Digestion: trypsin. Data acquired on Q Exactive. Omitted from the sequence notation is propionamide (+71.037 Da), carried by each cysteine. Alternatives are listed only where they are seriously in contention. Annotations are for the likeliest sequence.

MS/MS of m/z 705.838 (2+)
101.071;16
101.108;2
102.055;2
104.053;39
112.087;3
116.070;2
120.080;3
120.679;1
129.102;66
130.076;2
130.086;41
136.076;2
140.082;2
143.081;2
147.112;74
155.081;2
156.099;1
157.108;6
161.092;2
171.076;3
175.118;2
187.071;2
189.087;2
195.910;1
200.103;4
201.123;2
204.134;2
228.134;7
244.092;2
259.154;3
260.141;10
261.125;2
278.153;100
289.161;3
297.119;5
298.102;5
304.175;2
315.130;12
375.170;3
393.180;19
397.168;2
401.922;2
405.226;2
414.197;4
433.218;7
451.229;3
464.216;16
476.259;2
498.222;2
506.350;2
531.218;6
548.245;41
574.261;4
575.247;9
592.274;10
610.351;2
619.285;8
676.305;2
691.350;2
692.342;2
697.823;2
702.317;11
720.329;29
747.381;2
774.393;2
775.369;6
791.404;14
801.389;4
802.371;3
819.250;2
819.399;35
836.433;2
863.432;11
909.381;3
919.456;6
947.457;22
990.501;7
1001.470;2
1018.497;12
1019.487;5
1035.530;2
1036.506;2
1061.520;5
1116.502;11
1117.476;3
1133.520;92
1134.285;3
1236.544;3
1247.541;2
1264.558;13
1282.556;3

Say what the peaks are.
147.112: y1 +K
278.153: y2 +M
393.180: y3 +D
464.216: y4 +A
592.274: y5 +Q
691.350: y6 +V
863.432: y8 +AT
304.175: b2 +RF
433.218: b3 +E
548.245: b4 +D
619.285: b5 +A
720.329: b6 +T
819.399: b7 +V
947.457: b8 +Q
1018.497: b9 +A
1133.520: b10 +D
1264.558: b11 +M
129.102: y1-H2O
130.086: y1-NH3
260.141: y2-H2O
261.125: y2-NH3
375.170: y3-H2O
574.261: y5-H2O
575.247: y5-NH3
775.369: y7-NH3
1236.544: y11-H2O
531.218: b4-NH3
702.317: b6-H2O
801.389: b7-H2O
802.371: b7-NH3
1001.470: b9-NH3
1116.502: b10-NH3
1247.541: b11-NH3
405.226: a3
791.404: a7
919.456: a8
990.501: a9
187.071: int. DA
200.103: int. QA
201.123: int. TV
228.134: int. VQ
315.130: int. QAD
414.197: int. VQAD
101.071: imm(Q)
101.108: imm(K)
102.055: imm(E)
104.053: imm(M)
112.087: imm(R-NH3)
120.080: imm(F)

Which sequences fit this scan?
RFEDATVQADMK
Reliability: high

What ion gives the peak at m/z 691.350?
The identity of the m/z 691.350 peak is y6: the last 6 residues (VQADMK), charge 1+.

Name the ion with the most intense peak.
The signal at m/z 278.153 corresponds to y2, namely the last 2 residues (MK), charge 1+.

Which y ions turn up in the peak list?
y1, y2, y3, y4, y5, y6 and y8.